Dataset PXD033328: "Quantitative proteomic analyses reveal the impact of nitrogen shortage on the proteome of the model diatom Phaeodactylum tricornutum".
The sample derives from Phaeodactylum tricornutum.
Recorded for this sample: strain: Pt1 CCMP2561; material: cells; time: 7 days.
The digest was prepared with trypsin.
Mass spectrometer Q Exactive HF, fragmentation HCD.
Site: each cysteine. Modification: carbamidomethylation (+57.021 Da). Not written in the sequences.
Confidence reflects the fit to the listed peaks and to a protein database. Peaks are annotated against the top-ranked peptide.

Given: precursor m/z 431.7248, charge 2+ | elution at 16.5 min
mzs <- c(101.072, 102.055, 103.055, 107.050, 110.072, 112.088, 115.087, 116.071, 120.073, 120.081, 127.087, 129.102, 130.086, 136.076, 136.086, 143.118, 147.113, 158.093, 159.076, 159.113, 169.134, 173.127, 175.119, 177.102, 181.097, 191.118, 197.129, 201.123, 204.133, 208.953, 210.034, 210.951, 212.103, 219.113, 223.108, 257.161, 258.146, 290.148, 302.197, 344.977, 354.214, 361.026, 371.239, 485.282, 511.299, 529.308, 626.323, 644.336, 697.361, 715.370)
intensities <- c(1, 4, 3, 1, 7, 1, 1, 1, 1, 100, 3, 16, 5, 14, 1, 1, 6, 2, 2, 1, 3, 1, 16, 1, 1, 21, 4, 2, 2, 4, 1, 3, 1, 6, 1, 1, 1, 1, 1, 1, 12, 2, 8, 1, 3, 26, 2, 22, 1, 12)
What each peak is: 112.088 [R-NH3 immonium]; 120.081 [F immonium]; 158.093 [y1-NH3]; 159.076 [GT internal]; 169.134 [PV-CO internal]; 175.119 [y1]; 191.118 [a2]; 197.129 [PV internal]; 219.113 [b2]; 257.161 [y2-NH3]; 354.214 [y3-NH3]; 371.239 [y3]; 511.299 [y5-H2O]; 529.308 [y5]; 626.323 [y6-H2O]; 644.336 [y6]; 697.361 [y7-H2O]; 715.370 [y7]
Best hit: FADGTPVR [0.99]
Molecular formula: C38H59N11O12 | Monoisotopic mass: 861.4345 Da | Mass error: +0.7 ppm | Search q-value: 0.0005 | From protein: Aminotransferase class I/classII large domain-containing protein (PHATRDRAFT_22909, B7G959) | Taxon: Phaeodactylum tricornutum | Order not shown by the fragments: G4-T5, P6-V7